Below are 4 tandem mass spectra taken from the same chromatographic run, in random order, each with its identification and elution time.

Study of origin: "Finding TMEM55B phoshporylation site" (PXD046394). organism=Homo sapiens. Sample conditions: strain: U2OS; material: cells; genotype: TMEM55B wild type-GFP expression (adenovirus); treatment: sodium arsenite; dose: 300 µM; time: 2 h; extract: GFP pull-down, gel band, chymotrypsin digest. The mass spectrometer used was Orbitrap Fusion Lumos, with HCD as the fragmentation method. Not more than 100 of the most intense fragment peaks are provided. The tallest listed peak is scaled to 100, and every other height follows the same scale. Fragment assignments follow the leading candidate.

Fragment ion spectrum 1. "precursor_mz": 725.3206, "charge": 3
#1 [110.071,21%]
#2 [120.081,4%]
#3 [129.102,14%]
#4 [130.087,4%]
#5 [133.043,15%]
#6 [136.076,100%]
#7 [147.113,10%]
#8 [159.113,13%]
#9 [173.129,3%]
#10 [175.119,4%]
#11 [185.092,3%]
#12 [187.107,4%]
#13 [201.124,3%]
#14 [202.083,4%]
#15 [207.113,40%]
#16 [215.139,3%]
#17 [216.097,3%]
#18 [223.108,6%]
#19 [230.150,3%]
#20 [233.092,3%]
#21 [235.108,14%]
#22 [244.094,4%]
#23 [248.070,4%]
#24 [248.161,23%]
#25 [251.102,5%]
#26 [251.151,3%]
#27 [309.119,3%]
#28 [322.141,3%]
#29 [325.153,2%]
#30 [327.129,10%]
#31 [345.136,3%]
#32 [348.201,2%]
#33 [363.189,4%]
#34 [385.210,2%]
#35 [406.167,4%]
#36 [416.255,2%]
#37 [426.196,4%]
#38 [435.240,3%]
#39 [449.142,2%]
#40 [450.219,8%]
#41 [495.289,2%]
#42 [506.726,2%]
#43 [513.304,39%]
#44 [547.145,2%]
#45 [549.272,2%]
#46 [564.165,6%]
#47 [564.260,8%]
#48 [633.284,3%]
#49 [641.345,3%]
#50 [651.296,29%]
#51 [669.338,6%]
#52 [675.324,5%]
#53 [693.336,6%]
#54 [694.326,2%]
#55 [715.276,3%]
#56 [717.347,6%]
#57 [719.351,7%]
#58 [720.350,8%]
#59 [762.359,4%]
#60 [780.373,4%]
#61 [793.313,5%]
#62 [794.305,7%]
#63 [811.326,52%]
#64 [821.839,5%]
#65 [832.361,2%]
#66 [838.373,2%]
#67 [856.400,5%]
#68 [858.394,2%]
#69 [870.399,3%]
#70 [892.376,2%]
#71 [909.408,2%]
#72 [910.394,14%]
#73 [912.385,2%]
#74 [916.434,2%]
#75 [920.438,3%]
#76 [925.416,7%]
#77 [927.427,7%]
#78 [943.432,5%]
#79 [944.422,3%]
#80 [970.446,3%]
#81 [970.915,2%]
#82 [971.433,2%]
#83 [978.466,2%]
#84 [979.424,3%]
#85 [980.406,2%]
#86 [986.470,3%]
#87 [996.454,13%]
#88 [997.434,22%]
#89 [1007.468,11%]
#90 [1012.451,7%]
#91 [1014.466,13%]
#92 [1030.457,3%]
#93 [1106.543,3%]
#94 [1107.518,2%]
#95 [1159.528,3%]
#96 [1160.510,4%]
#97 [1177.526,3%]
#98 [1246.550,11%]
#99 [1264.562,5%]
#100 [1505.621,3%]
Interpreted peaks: 147.11 (y1 +K) | 248.16 (y2 +T) | 363.19 (y3 +D) | 450.22 (y4 +S) | 564.26 (y5 +N) | 651.30 (y6 +S) | 811.33 (y7 +C(cam)) | 406.17 (y7++) | 910.39 (y8 +V) | 997.43 (y9 +S) | 1505.62 (y15) | 821.84 (y16++ +H) | 235.11 (b2 +AY) | 322.14 (b3 +S) | 669.34 (b6 +PLH) | 927.43 (b10) | 1014.47 (b11 +S) | 1177.53 (b12 +Y) | 1264.56 (b13 +S) | 129.10 (y1-H2O) | 130.09 (y1-NH3) | 230.15 (y2-H2O) | 633.28 (y6-H2O) | 793.31 (y7-H2O) | 794.31 (y7-NH3) | 892.38 (y8-H2O) | 979.42 (y9-H2O) | 980.41 (y9-NH3) | 996.45 (b11-H2O) | 1159.53 (b12-H2O) | 1246.55 (b13-H2O) | 207.11 (a2) | 641.35 (a6) | 986.47 (a11) | 159.11 (internal SV-CO) | 185.09 (internal SP) | 187.11 (internal SV) | 202.08 (internal SN) | 223.11 (internal YS-CO) | 233.09 (internal YS-H2O) | 248.07 (internal C(cam)S) | 251.10 (internal YS) | 251.15 (internal LH) | 348.20 (internal PLH) | 449.14 (internal C(cam)SNS) | 110.07 (immonium H) | 133.04 (immonium C(cam)) | 136.08 (immonium Y)
Possible sequences:
#1 AYSPLHGGSGSYSVC(cam)SNSDTK (0.99)
Elution time: 23.4 minutes

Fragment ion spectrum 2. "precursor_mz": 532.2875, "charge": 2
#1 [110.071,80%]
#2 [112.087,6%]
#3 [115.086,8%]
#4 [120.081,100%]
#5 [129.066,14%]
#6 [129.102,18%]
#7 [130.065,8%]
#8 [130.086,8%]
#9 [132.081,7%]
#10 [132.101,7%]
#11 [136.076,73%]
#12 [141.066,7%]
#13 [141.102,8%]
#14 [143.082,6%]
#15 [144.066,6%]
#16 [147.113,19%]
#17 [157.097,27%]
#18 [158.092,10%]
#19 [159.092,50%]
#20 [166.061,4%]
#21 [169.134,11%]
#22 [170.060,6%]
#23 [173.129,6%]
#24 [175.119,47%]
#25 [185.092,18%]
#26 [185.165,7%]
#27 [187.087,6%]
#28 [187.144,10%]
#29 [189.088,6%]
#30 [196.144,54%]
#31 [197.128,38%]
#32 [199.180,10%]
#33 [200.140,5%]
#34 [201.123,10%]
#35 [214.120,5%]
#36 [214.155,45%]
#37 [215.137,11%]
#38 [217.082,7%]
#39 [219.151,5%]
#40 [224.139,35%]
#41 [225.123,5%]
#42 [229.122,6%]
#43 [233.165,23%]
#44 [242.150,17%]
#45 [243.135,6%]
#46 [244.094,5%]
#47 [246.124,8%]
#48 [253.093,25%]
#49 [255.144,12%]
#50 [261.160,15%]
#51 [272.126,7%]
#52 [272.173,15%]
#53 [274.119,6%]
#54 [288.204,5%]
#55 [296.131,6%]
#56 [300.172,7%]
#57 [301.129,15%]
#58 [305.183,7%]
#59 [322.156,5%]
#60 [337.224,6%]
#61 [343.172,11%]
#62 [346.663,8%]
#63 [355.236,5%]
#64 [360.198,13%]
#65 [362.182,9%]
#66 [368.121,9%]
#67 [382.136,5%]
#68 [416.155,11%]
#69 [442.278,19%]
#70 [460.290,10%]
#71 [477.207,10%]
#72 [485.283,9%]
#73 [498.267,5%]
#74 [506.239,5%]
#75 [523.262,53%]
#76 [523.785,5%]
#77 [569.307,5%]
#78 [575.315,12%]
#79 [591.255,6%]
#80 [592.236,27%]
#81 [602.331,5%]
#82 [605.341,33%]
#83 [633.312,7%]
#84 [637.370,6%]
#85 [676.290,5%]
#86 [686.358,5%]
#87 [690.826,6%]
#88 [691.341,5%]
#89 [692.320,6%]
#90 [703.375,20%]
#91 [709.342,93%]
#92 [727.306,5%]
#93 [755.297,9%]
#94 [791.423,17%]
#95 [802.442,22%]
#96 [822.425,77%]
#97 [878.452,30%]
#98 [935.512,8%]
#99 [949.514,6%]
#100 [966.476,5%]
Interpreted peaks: 175.12 (y1 +R) | 360.20 (y3 +NA) | 523.26 (y4 +Y) | 709.34 (y5 +W) | 822.43 (y6 +I) | 935.51 (y7 +L) | 242.15 (b2 +QL) | 355.24 (b3 +I) | 158.09 (y1-NH3) | 343.17 (y3-NH3) | 506.24 (y4-NH3) | 692.32 (y5-NH3) | 346.66 (y5-NH3++) | 224.14 (b2-H2O) | 225.12 (b2-NH3) | 337.22 (b3-H2O) | 214.16 (a2) | 112.09 (immonium R-NH3) | 136.08 (immonium Y) | 159.09 (immonium W)
Possible sequences:
#1 QLIWYNAR (0.99)
Likely interfering peptide: SPSWYGIPR/2 at m/z 531.77, with 185.09 (b2) | 272.13 (b3) | 272.17 (y2) | 442.28 (y4) | 605.34 (y5) | 791.42 (y6) | 878.45 (y7)
Elution time: 29.3 minutes

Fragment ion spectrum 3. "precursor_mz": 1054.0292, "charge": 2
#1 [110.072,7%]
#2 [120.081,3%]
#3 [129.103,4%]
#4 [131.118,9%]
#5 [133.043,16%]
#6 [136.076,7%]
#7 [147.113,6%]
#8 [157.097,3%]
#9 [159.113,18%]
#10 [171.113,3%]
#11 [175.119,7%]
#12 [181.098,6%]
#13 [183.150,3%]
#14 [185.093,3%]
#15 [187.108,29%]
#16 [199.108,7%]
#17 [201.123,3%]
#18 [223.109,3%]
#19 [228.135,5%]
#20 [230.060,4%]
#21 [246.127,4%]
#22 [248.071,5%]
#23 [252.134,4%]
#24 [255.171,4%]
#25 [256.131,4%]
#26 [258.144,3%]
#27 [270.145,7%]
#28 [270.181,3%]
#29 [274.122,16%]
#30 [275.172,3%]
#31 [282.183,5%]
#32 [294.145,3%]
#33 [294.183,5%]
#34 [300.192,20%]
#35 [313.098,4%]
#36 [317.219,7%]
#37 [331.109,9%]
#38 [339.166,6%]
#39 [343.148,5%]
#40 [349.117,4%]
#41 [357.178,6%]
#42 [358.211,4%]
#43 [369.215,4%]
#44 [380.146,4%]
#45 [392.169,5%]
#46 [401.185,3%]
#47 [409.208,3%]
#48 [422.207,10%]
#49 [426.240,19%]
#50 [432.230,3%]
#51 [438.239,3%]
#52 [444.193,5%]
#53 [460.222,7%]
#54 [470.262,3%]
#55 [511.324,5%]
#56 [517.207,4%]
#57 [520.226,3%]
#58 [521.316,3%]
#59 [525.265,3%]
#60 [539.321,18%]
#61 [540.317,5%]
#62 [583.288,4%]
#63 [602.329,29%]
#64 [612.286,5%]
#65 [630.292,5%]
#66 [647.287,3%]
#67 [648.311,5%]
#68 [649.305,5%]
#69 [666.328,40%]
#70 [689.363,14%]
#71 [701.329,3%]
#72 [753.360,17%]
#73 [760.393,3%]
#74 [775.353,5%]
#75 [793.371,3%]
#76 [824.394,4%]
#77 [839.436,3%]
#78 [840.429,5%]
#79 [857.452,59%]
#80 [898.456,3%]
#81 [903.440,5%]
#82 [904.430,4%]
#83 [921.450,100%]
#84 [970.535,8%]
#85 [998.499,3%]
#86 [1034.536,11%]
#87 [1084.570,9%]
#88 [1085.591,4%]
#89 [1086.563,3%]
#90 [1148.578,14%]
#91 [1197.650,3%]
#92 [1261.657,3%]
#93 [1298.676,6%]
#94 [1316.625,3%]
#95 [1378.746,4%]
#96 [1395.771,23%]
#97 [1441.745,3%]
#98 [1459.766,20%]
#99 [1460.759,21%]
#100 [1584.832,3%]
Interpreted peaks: 147.11 (y1 +K) | 275.17 (y2 +Q) | 422.21 (y3 +M(ox)) | 666.33 (y5 +PF) | 753.36 (y6 +S) | 824.39 (y7 +A) | 921.45 (y8 +P) | 1034.54 (y9 +I) | 1148.58 (y10 +N) | 1261.66 (y11 +I) | 1459.77 (y13 +PT) | 187.11 (b2 +SV) | 300.19 (b3 +L) | 460.22 (b4 +C(cam)) | 1441.75 (b14) | 129.10 (y1-H2O) | 258.14 (y2-NH3) | 358.21 (y3-CH4SO) | 602.33 (y5-CH4SO) | 649.31 (y5-NH3) | 689.36 (y6-CH4SO) | 857.45 (y8-CH4SO) | 903.44 (y8-H2O) | 970.54 (y9-CH4SO) | 1395.77 (y13-CH4SO) | 282.18 (b3-H2O) | 630.29 (b6-H2O) | 159.11 (a2) | 432.23 (a4) | 256.13 (internal PAS) | 331.11 (internal C(cam)ST-H2O) | 349.12 (internal C(cam)ST) | 369.22 (internal IPAS) | 520.23 (internal PFM(ox)Q) | 539.32 (internal PTINI) | 647.29 (internal PASPFM(ox)) | 120.08 (immonium F) | 133.04 (immonium C(cam)) | 1460.76 (y13 M+1)
Possible sequences:
#1 SVLC(cam)STPTINIPASPFM(ox)QK (0.99)
Elution time: 33.6 minutes

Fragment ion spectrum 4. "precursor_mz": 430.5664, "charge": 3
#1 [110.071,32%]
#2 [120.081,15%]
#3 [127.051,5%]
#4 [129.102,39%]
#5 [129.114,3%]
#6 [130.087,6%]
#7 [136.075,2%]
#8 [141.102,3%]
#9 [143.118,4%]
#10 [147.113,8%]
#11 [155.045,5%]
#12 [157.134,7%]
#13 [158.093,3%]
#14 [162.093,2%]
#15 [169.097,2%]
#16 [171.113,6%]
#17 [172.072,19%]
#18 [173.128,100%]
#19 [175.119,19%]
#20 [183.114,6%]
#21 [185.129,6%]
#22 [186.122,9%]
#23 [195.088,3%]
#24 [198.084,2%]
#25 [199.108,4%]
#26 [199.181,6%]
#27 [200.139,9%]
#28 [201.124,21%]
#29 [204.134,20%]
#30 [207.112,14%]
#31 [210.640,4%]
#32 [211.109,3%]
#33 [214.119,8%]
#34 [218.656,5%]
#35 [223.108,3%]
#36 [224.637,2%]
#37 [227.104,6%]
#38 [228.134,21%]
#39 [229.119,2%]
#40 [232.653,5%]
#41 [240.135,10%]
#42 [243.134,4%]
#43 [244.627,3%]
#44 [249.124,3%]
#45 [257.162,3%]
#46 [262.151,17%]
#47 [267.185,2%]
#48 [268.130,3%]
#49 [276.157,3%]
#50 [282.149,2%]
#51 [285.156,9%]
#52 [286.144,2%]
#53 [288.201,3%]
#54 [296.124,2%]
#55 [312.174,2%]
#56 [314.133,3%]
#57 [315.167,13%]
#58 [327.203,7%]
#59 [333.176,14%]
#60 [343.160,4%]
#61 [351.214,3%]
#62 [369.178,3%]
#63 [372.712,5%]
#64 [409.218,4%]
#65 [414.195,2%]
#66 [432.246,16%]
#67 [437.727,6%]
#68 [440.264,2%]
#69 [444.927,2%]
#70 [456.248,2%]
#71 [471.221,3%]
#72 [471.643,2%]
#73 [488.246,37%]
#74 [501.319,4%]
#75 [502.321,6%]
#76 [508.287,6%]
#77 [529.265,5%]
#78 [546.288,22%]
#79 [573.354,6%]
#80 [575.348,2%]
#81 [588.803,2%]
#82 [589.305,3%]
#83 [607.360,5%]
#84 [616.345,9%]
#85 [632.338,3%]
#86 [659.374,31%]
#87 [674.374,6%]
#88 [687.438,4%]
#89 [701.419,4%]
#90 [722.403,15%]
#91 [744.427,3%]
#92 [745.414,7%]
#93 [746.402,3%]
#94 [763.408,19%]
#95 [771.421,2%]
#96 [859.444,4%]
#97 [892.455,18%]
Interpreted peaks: 175.12 (y1 +R) | 262.15 (y2 +S) | 488.25 (y4 +PE) | 244.63 (y4++) | 616.35 (y5 +K) | 763.41 (y6 +F) | 892.46 (y7 +E) | 588.80 (y10++ +GNI) | 171.11 (b2 +LG) | 285.16 (b3 +N) | 158.09 (y1-NH3) | 471.22 (y4-NH3) | 437.73 (y7-H2O++) | 268.13 (b3-NH3) | 143.12 (a2) | 257.16 (a3) | 296.12 (internal PES-H2O) | 314.13 (internal PES) | 414.20 (internal GNIE) | 120.08 (immonium F) | 129.11 (immonium R) | 589.31 (y10++ M+1)
Possible sequences:
#1 LGNIEFKPESR (0.99)
Likely interfering peptide: SFTPDHVVYAR/3 at m/z 431.22, with 409.22 (y3) | 508.29 (y4) | 607.36 (y5) | 859.44 (y7)
Elution time: 24.4 minutes